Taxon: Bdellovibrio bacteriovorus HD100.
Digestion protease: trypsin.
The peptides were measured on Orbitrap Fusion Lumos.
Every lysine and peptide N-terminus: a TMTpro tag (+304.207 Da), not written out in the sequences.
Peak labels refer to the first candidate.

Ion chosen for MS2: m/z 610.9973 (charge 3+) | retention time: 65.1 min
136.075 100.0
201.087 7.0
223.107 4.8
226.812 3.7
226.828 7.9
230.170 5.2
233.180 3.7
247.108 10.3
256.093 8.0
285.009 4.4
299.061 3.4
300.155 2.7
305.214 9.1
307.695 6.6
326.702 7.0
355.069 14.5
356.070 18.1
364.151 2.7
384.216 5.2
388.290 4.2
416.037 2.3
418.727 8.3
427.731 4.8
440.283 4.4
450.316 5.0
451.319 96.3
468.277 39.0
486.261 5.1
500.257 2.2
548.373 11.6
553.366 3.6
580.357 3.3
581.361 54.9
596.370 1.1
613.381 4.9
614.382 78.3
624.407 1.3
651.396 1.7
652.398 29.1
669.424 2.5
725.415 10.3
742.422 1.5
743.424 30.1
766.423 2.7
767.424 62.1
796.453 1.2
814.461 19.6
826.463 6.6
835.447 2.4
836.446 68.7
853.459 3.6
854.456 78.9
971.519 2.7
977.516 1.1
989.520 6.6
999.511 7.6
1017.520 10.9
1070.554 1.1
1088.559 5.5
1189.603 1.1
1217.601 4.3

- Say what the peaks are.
  136.075,Imm-Y
451.319,y1
854.456,b5
614.382,y2
836.446,b5-H2O
767.424,b4
581.361,b2
468.277,b1
743.424,y3
652.398,b3
814.461,y4
1017.520,b6
725.415,y3-H2O
305.214,whole tag
999.511,b6-H2O
201.087,internal AE
826.463,a5
989.520,a6
307.695,y2++
1088.559,b7
440.283,a1
1217.601,b8
553.366,a2
364.151,internal YAE
300.155,internal IAD
624.407,a3
796.453,y4-H2O
596.370,y2-H2O
1189.603,a8
1070.554,b7-H2O
977.516,y5

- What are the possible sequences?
  - YIADSYAEYK (0.99)

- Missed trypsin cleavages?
  Zero.

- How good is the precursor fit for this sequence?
  Theoretical m/z = 610.9972, thus error = +0.2 ppm.